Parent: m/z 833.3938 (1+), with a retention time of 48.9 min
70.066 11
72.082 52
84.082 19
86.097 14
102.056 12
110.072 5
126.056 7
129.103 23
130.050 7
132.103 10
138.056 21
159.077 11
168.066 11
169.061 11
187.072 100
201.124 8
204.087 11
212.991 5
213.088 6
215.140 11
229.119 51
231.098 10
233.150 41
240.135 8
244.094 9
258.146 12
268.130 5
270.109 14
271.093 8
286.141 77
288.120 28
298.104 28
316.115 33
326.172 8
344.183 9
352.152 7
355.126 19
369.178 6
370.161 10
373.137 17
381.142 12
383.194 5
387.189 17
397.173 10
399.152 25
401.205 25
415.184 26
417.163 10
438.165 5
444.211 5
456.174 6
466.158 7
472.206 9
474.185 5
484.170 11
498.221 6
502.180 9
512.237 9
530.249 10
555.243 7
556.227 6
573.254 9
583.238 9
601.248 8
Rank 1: GEVEGETL
Probability correct: 98%
PTMs: none; Formula: C34H56N8O16; Precursor error: +6.1 ppm; Share of listed intensity explained: 66%; Protein's organism: Homo sapiens; Neutral mass: 832.387 Da; Order not shown by the fragments: G1-E2
Interpreted peaks: 72.082 is imm(V); 86.097 is imm(L/I); 102.056 is imm(E); 132.103 is y1; 159.077 is a2; 187.072 is b2; 201.124 is int. EV-CO; 213.088 is int. ET-H2O; 215.140 is y2-H2O; 229.119 is int. EV; 231.098 is int. ET; 233.150 is y2; 258.146 is a3; 270.109 is int. GET-H2O; 286.141 is b3; 288.120 is int. GET; 298.104 is int. EGE-H2O; 316.115 is int. EGE; 344.183 is y3-H2O; 387.189 is a4; 397.173 is b4-H2O; 401.205 is y4-H2O; 415.184 is b4; 417.163 is int. EGET; 444.211 is a5; 472.206 is b5; 530.249 is y5-H2O; 573.254 is a6; 583.238 is b6-H2O; 601.248 is b6

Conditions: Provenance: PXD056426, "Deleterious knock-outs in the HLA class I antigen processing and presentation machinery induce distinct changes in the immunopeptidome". Species sampled: Homo sapiens. Digestion protocol: none (no protease). Run on Q Exactive HF, fragmented with HCD.